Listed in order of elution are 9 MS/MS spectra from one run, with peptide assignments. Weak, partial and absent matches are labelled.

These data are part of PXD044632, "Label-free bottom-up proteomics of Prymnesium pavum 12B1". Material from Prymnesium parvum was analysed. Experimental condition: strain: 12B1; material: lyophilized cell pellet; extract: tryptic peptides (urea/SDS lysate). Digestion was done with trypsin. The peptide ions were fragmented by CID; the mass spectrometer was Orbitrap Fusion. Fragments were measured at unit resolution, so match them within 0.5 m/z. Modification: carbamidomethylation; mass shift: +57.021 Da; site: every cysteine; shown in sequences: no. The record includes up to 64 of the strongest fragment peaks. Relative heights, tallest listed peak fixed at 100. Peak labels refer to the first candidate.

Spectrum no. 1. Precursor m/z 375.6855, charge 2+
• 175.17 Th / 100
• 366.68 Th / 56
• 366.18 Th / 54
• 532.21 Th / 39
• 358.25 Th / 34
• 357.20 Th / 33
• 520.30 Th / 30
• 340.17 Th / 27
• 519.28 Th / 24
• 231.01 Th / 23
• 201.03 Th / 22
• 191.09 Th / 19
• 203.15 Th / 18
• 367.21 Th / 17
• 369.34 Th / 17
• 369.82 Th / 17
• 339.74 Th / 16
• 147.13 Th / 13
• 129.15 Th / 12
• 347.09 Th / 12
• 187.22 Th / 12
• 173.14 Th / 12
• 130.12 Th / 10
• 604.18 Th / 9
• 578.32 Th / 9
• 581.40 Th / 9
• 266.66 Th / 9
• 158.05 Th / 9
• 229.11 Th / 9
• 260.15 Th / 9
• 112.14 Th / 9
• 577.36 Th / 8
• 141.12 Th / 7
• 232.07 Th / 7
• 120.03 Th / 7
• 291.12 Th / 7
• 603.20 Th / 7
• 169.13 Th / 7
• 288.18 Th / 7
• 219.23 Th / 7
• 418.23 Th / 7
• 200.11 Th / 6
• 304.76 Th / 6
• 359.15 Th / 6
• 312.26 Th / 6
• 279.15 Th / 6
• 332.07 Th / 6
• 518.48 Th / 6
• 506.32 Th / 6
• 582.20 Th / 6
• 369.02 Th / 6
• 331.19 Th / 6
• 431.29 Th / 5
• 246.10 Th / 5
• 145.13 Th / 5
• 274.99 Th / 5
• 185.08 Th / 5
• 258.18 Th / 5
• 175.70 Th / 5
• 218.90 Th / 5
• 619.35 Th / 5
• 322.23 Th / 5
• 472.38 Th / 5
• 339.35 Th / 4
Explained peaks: no ion series assigned
Hits: unknown
Neutral mass: 749.356 Da

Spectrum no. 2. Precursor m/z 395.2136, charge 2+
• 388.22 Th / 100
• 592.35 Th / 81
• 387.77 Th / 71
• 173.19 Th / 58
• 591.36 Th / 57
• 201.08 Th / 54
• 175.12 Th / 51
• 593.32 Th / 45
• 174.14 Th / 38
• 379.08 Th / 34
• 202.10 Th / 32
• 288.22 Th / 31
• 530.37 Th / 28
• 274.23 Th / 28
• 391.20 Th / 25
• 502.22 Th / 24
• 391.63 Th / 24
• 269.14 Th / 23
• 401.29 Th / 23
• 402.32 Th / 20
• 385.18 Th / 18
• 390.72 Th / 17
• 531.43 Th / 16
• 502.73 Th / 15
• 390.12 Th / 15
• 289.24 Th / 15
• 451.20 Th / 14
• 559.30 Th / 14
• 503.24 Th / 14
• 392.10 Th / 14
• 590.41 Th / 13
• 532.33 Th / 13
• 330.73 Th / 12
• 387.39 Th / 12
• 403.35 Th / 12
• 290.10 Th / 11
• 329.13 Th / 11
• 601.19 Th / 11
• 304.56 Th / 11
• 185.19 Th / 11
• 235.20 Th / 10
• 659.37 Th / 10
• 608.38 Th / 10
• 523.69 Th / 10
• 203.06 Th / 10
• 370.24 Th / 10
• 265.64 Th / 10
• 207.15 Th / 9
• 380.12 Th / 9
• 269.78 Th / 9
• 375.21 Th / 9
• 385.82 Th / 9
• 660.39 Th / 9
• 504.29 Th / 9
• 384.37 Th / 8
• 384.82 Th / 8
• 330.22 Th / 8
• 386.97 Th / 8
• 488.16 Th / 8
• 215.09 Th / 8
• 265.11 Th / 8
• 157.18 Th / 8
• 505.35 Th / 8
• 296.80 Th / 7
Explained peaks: no ion series assigned
Hits: none found
Neutral mass: 788.413 Da

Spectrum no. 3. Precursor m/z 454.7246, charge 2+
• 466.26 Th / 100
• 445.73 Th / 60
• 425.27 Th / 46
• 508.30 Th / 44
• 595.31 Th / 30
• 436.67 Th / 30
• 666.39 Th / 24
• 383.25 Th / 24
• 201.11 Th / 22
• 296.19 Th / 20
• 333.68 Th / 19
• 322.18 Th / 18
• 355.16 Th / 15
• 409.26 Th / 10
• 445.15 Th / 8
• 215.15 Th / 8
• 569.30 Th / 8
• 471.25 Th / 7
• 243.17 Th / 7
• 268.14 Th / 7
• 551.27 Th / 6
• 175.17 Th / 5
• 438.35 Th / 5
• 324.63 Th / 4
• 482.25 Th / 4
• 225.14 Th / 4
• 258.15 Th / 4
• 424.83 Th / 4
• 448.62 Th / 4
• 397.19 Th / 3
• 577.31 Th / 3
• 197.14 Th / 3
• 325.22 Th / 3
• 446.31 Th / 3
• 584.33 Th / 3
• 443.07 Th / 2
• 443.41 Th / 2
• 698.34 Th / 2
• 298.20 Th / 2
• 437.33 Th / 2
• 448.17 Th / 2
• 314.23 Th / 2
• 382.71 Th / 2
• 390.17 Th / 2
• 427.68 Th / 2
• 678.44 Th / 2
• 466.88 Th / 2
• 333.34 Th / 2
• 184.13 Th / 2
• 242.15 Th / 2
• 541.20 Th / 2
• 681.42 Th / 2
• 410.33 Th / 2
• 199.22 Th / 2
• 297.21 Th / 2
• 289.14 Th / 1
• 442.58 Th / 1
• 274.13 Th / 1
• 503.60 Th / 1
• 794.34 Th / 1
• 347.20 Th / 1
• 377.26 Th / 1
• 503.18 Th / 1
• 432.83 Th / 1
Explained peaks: y4 = 466.26, prec-H2O++ = 445.73, b4-H2O = 425.27, y5 = 595.31, y6 = 666.39, b3-H2O = 296.19, y6++ = 333.68, y2 = 322.18, y3 = 409.26, a2 = 215.15, b6-H2O = 569.30, b2 = 243.17, y1 = 175.17, b5-H2O = 482.25, b2-H2O = 225.14, y5-H2O = 577.31, y5++ = 298.20, y4-H2O = 448.17, b3 = 314.23, y3 iso1 = 410.33
Hits:
#1 ELAEGSFR | 98%
Formula: C39H61N11O14; Error: -5.8 ppm; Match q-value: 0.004; Source protein: Uncharacterized protein (AB1Y20_006109, A0AB34J475); Taxon: Prymnesium parvum; Neutral mass: 907.435 Da

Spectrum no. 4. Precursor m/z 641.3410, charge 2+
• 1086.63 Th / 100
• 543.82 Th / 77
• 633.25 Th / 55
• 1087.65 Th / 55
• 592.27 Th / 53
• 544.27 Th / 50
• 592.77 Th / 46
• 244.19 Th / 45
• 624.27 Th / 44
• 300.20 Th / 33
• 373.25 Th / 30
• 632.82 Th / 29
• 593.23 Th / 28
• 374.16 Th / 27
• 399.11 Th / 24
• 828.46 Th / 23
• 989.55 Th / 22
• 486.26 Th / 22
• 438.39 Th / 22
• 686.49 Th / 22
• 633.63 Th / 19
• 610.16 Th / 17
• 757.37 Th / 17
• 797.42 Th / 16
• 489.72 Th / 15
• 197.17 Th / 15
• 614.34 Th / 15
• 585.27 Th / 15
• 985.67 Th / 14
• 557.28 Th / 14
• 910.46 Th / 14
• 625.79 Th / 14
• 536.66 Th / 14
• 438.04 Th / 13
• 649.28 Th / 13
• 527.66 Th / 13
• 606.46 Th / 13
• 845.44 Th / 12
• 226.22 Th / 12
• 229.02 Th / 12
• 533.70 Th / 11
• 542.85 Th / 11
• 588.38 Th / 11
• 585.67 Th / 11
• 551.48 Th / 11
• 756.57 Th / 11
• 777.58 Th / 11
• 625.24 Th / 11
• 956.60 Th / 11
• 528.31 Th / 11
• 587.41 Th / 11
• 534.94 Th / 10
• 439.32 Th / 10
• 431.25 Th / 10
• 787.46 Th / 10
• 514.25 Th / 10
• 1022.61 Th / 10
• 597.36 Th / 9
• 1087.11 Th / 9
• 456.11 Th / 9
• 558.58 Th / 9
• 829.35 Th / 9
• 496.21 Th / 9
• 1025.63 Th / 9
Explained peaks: no ion series assigned
Hits: unidentified
Neutral mass: 1280.667 Da

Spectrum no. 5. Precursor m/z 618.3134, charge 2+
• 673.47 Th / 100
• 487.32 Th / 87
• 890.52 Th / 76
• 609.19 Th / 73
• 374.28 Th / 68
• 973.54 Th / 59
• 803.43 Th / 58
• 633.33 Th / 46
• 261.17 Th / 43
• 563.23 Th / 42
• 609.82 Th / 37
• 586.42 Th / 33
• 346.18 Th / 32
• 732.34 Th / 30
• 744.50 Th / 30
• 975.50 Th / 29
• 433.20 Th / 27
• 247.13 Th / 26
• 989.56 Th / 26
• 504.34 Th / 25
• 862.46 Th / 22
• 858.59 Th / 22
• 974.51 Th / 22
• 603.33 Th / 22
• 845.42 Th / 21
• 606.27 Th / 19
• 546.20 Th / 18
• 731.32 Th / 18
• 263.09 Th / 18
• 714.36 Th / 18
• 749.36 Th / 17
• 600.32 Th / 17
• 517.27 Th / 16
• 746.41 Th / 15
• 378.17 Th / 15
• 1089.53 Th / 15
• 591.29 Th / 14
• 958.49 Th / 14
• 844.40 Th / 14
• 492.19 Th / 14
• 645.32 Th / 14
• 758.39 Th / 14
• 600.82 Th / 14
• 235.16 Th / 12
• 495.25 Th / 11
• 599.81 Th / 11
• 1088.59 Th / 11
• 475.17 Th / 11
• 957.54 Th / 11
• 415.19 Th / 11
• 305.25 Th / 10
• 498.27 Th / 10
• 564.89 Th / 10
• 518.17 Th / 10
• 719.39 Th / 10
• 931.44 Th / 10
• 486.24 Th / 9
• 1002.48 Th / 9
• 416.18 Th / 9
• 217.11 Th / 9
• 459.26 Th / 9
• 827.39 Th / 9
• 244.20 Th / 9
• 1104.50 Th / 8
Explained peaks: y9++ = 487.32, prec-H2O++ = 609.19, b3-NH3 = 374.28, y9 = 973.54, y7 = 744.50, y9 iso1 = 974.51, y8 = 845.42, b2 = 263.09, b10 = 1089.53, b5 = 591.29, b4 = 492.19, y6 = 645.32, b7-H2O = 758.39, a2 = 235.16, y10 = 1088.59, b4-NH3 = 475.17, b9 = 1002.48, y2-NH3 = 217.11, y8-H2O = 827.39
Hits:
#1 FDKTVANEPSK | 95%
Formula: C54H86N14O19; Error: -5.8 ppm; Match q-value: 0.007; Source protein: Ribosome biogenesis regulatory protein (AB1Y20_000017, A0AB34K568); Taxon: Prymnesium parvum; Neutral mass: 1234.612 Da

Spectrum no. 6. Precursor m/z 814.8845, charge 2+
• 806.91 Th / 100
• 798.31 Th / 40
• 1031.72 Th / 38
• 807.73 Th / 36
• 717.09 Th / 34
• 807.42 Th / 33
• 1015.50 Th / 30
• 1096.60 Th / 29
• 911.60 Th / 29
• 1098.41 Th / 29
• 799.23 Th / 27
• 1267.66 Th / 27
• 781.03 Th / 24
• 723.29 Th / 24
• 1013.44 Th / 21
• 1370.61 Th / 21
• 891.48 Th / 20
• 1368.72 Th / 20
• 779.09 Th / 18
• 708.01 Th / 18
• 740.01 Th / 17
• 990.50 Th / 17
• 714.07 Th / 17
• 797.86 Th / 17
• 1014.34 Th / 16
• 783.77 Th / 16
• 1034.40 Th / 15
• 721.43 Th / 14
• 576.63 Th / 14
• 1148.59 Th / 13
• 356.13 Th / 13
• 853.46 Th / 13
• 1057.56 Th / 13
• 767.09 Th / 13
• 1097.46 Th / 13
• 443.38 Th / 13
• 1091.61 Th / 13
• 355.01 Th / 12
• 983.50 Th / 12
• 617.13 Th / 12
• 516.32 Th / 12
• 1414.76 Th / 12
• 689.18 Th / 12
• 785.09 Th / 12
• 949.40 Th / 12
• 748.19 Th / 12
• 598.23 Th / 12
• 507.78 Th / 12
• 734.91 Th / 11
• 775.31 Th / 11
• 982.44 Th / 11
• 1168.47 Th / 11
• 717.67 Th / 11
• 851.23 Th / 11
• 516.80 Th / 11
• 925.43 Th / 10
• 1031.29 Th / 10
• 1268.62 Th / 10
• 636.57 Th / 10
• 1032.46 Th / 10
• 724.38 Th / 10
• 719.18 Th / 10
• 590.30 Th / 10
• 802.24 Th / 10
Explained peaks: no ion series assigned
Hits: unknown
Neutral mass: 1627.754 Da

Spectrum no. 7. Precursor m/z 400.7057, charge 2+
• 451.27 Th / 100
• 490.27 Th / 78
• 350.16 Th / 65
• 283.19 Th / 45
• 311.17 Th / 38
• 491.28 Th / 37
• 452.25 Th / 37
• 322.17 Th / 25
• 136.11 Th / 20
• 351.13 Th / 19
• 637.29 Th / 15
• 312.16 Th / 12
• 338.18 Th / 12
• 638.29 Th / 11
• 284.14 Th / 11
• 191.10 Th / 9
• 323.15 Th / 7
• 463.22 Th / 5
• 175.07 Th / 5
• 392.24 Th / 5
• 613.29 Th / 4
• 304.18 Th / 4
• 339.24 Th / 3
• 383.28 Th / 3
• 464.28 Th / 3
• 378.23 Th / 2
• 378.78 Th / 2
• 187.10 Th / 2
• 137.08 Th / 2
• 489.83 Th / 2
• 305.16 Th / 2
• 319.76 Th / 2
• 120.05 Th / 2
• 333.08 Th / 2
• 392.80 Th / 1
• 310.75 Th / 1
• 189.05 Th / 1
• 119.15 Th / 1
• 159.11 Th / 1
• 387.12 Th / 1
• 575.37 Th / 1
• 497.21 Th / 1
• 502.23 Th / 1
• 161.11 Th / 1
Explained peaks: no ion series assigned
Hits: not identified
Neutral mass: 799.397 Da

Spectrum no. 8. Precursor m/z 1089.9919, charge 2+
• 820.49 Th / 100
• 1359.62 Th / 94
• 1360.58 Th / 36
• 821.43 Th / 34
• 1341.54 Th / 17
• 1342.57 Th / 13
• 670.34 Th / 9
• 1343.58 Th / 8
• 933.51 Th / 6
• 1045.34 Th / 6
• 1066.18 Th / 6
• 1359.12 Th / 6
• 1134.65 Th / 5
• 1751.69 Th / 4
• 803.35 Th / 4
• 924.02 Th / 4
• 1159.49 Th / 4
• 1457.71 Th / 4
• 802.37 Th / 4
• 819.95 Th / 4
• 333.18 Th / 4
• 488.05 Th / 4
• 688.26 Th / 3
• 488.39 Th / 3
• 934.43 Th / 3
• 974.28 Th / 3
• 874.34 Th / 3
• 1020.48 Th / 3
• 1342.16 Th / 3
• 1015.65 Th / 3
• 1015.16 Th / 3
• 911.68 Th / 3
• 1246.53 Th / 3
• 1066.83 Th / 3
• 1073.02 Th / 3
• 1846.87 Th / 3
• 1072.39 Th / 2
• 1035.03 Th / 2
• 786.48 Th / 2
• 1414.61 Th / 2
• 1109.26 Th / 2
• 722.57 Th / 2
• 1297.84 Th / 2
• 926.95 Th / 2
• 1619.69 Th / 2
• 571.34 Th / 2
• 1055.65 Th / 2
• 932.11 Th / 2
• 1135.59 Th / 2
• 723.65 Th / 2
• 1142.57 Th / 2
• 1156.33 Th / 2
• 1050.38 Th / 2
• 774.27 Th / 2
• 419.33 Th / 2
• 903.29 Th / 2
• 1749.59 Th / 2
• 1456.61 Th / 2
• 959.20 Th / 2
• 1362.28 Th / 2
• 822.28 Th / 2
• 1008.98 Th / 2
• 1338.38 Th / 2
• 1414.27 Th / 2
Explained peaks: no ion series assigned
Hits: not identified
Neutral mass: 2177.969 Da

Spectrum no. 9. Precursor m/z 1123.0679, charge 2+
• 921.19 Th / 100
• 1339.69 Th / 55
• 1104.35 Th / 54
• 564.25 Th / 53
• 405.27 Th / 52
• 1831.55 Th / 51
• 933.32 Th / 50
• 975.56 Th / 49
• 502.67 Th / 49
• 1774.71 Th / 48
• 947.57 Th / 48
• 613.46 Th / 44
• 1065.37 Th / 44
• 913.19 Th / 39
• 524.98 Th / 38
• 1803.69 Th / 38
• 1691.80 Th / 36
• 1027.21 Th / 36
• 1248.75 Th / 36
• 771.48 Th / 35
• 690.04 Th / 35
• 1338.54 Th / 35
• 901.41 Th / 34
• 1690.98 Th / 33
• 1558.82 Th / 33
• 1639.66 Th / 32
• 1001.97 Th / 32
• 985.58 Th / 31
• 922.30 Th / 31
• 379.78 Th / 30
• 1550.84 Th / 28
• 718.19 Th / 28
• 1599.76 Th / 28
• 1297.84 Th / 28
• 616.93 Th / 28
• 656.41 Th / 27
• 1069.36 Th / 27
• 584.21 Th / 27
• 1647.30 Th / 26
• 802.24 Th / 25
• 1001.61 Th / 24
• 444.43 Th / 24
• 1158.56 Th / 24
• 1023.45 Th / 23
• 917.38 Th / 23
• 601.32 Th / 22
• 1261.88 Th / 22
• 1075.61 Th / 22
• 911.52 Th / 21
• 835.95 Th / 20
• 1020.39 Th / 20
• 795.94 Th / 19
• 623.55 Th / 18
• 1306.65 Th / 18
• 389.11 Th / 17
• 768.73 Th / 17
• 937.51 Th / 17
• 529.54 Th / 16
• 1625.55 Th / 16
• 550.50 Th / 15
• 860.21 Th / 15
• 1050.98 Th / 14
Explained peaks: no ion series assigned
Hits: none found
Neutral mass: 2244.121 Da